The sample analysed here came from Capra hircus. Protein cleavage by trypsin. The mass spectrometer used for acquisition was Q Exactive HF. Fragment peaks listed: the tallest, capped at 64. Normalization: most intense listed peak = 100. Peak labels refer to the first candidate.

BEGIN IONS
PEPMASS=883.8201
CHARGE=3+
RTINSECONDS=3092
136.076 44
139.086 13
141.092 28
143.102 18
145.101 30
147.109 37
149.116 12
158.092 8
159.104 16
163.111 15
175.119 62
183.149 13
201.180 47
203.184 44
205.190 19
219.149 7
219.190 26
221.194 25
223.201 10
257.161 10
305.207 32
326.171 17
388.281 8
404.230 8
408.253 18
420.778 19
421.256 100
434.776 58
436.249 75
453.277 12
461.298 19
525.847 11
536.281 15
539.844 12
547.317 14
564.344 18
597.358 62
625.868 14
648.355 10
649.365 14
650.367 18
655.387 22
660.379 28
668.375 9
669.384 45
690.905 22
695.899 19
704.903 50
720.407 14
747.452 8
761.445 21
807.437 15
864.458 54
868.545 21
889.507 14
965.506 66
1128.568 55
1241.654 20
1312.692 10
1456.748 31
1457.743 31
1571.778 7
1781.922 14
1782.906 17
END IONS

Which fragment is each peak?
175.119: y1 +R
421.256: y3 +FV
536.281: y4 +D
649.365: y5 +L
720.407: y6 +A
807.437: y7 +S
864.458: y8 +G
965.506: y9 +T
1128.568: y10 +Y
1241.654: y11 +L
1312.692: y12 +A
1456.748: y14 +GS
1571.778: y15 +D
1781.922: y17 +PL
436.249: b1 +(+304.21)-M
868.545: b2 +K(+304.21)
434.776: b2++
539.844: b4++ +PL
597.358: b5++ +D
625.868: b6++ +G
669.384: b7++ +S
704.903: b8++ +A
761.445: b9++ +L
158.092: y1-NH3
257.161: y2-NH3
404.230: y3-NH3
660.379: b7-H2O++
695.899: b8-H2O++
408.253: a1
326.171: int PLD
136.076: Imm-Y
1457.743: y14 isotope

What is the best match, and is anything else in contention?
(+304.21)-MK(+304.21)PLDGSALYTGSALDFVR [0.99]

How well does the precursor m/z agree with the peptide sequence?
Theoretical m/z = 883.8225, thus error = -2.7 ppm.

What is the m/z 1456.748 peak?
m/z 1456.748, ion y14, the last 14 residues (GSALYTGSALDFVR), charge 1+.

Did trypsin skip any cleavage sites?
No missed sites.